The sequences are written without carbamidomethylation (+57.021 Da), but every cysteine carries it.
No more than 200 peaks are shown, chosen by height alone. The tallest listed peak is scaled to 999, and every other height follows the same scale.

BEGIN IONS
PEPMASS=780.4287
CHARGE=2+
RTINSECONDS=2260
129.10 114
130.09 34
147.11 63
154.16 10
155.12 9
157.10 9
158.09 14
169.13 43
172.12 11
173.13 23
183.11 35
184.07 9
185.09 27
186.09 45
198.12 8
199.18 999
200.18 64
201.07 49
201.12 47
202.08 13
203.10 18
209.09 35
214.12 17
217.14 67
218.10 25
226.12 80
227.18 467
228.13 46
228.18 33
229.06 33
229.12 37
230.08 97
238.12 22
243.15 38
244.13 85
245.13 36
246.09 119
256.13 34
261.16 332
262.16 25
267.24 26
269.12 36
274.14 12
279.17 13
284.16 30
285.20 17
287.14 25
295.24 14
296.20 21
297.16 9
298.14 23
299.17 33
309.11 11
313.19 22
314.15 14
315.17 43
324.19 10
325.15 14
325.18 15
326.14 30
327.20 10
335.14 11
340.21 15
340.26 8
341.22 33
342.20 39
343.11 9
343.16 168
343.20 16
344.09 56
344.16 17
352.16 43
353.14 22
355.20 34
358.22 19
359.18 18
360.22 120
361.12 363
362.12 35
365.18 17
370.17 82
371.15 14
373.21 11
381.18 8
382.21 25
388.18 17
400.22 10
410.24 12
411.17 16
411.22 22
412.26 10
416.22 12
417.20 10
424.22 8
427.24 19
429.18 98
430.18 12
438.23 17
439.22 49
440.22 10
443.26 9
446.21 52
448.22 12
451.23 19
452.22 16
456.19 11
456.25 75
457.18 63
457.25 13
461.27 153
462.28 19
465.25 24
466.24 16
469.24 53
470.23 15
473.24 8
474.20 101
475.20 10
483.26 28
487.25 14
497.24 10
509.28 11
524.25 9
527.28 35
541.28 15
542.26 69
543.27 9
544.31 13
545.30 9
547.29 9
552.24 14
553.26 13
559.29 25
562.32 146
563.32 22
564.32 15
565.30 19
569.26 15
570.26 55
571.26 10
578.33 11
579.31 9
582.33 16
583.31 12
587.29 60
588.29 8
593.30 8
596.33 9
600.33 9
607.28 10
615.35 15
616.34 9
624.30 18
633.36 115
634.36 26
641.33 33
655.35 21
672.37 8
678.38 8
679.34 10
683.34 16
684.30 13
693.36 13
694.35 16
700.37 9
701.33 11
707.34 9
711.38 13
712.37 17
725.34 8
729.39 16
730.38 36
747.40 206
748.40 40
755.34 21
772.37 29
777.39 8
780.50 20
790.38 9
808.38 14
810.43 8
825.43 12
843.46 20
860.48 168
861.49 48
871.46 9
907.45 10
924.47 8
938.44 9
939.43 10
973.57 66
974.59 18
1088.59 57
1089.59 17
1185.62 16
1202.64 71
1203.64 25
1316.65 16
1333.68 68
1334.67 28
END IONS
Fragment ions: 147.11 -> y1 +K | 261.16 -> y2 +N | 360.22 -> y3 +V | 461.27 -> y4 +T | 562.32 -> y5 +T | 633.36 -> y6 +A | 747.40 -> y7 +N | 860.48 -> y8 +L | 973.57 -> y9 +L | 1088.59 -> y10 +D | 1202.64 -> y11 +N | 1333.68 -> y12 +M | 227.18 -> b2 +LI | 358.22 -> b3 +M | 587.29 -> b5 +ND | 700.37 -> b6 +L | 129.10 -> y1-H2O | 130.09 -> y1-NH3 | 243.15 -> y2-H2O | 244.13 -> y2-NH3 | 343.20 -> y3-NH3 | 443.26 -> y4-H2O | 544.31 -> y5-H2O | 545.30 -> y5-NH3 | 615.35 -> y6-H2O | 616.34 -> y6-NH3 | 729.39 -> y7-H2O | 730.38 -> y7-NH3 | 843.46 -> y8-NH3 | 1185.62 -> y11-NH3 | 1316.65 -> y12-NH3 | 340.21 -> b3-H2O | 570.26 -> b5-NH3 | 683.34 -> b6-NH3 | 199.18 -> a2 | 559.29 -> a5 | 672.37 -> a6 | 158.09 -> NA-CO internal | 173.13 -> TV-CO internal | 183.11 -> TV-H2O internal | 185.09 -> TT-H2O internal | 186.09 -> NA internal | 201.12 -> TV internal | 202.08 -> ND-CO internal | 203.10 -> TT internal | 214.12 -> VN internal | 217.14 -> IM-CO internal | 218.10 -> MN-CO internal | 228.13 -> LN internal | 229.12 -> DL internal | 230.08 -> ND internal | 245.13 -> IM internal | 246.09 -> MN internal | 256.13 -> ATT-H2O internal | 269.12 -> NAT-H2O internal | 274.14 -> ATT internal | 287.14 -> NAT internal | 297.16 -> TVN-H2O internal | 299.17 -> LNA internal | 315.17 -> TVN internal | 341.22 -> LLN internal | 342.20 -> DLL internal | 343.16 -> NDL internal | 359.18 -> IMN internal | 361.12 -> MND internal | 373.21 -> ATTV internal | 388.18 -> NATT internal | 400.22 -> LNAT internal | 412.26 -> LLNA internal | 416.22 -> TTVN internal | 456.25 -> NDLL internal | 474.20 -> IMND internal | 200.18 -> a2 isotope | 228.18 -> b2 isotope | 262.16 -> y2 isotope | 362.12 -> MND internal isotope | 457.25 -> NDLL internal isotope | 462.28 -> y4 isotope | 475.20 -> IMND internal isotope | 563.32 -> y5 isotope | 571.26 -> b5-NH3 isotope | 588.29 -> b5 isotope | 634.36 -> y6 isotope | 748.40 -> y7 isotope | 861.49 -> y8 isotope | 1089.59 -> y10 isotope | 1203.64 -> y11 isotope | 1334.67 -> y12 isotope
First choice: LIMNDLLNATTVNK
Match confidence: almost certain
Backbone bonds with an ion: 12 of 13; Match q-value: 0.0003; Measured neutral mass: 1558.843 Da; Residues whose order the peaks leave open: none

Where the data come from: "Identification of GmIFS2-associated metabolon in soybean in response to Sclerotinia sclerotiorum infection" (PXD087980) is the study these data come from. In terms of species, the sample is from Glycine max. Experimental condition: strain: Williams 82; material: stem; genotype: GmIFS2-YFP transgenic; treatment: Sclerotinia sclerotiorum infection; extract: anti-GFP co-immunoprecipitation. The protease here was trypsin. Tandem mass spectra were obtained on Q Exactive.